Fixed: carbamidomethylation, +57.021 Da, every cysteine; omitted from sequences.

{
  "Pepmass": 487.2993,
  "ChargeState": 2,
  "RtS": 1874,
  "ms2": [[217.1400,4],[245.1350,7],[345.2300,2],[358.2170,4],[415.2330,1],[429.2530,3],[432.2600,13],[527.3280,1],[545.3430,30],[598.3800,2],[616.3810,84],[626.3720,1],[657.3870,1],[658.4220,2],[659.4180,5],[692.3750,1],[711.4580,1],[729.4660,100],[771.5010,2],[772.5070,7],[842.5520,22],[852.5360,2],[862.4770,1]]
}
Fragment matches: 729.4660 y(7), 616.3810 y(6), 545.3430 y(5), 842.5520 y(8), 432.2600 y(4), 245.1350 b(2), 358.2170 b(3), 217.1400 a(2), 429.2530 b(4), 598.3800 y(6)-H2O, 345.2300 y(3), 527.3280 y(5)-H2O, 711.4580 y(7)-H2O, 415.2330 y(4)-NH3
Plausible peptides: {"MLIALSGIR": "very high, 99%"}
PTMs: none
Calculated mass: 972.5790 Da
Precursor error: +5.2 ppm
Intensity explained: 93%
Bond coverage: 6 of 8
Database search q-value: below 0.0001
Neutral mass: 972.584 Da

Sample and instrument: Sample species: Phytophthora nicotianae. The sample: material: zoospore flagella membrane fraction; time: zoospore stage; medium: V8 liquid medium, then 2% water agar for 7 days, zoospores released in water; extract: membrane-enriched (Mem-PER), SDS-PAGE gel band in-gel tryptic digest. The protease used was trypsin. The spectra were recorded on timsTOF Pro.